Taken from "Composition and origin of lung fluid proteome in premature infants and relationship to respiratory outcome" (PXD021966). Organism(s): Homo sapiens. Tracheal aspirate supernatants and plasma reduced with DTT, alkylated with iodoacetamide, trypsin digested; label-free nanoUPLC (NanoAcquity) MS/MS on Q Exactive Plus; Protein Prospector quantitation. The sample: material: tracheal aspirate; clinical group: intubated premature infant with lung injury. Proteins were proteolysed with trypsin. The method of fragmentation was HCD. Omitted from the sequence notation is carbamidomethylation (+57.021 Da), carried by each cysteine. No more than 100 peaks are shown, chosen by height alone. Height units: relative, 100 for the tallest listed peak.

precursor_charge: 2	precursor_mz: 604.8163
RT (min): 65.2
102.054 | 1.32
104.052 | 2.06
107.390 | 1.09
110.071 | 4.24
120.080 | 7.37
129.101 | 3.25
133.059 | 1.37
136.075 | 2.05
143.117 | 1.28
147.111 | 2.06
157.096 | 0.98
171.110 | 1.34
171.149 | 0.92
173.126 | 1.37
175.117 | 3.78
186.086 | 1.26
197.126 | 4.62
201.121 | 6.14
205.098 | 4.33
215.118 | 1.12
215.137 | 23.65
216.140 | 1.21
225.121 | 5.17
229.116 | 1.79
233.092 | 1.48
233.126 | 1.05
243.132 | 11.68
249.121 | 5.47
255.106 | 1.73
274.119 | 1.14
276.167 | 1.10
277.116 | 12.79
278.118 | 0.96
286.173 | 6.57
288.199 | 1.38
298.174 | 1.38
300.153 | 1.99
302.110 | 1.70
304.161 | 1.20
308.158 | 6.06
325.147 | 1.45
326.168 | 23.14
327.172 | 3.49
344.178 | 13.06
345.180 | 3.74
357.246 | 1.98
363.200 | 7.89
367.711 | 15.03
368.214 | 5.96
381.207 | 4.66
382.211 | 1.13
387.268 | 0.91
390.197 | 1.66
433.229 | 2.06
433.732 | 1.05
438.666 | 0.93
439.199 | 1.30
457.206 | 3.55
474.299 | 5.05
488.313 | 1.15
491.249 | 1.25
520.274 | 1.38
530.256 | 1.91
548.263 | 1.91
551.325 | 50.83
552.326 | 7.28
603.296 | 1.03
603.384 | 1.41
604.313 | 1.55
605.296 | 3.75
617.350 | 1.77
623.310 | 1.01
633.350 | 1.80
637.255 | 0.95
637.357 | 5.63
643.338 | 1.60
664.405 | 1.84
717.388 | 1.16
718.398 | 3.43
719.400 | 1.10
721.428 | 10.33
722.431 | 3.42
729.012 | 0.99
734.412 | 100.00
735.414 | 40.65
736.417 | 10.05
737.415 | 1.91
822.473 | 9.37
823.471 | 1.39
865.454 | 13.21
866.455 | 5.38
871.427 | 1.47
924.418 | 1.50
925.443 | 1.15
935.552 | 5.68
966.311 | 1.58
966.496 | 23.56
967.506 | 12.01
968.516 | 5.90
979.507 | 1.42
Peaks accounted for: y1+ +R = 175.117 | y2+ +I = 288.199 | y3+ +V = 387.268 | y4+ +S = 474.299 | y5+ +Y = 637.357 | y6+ +P = 734.412 | y6++ = 367.711 | y7+ +M = 865.454 | y7++ = 433.229 | y8+ +T = 966.496 | b2+ +EL = 243.132 | b3+ +T = 344.178 | y6-NH3+ = 717.388 | b2-H2O+ = 225.121 | b3-H2O+ = 326.168 | b4-H2O+ = 457.206 | a1+ = 102.054 | a2+ = 215.137 | internal-TM-CO = 205.098 | internal-TM = 233.092 | M immonium = 104.052 | Y immonium = 136.075 | a2+ iso1 = 216.140 | b3-H2O+ iso1 = 327.172 | b3+ iso1 = 345.180 | y6++ iso1 = 368.214 | y7++ iso1 = 433.732 | y6+ iso1 = 735.414 | y6+ iso2 = 736.417 | y6+ iso3 = 737.415 | y7+ iso1 = 866.455 | y8+ iso1 = 967.506 | y8+ iso2 = 968.516
Candidate: ELTMPYSVIR, probability 99%
Mods: none | Formula: C54H89N13O16S | Calculated mass: 1207.6271 Da | Precursor mass error: -7.5 ppm | Backbone bonds with an ion: 8 of 9 | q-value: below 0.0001 | Observed mass: 1207.618 Da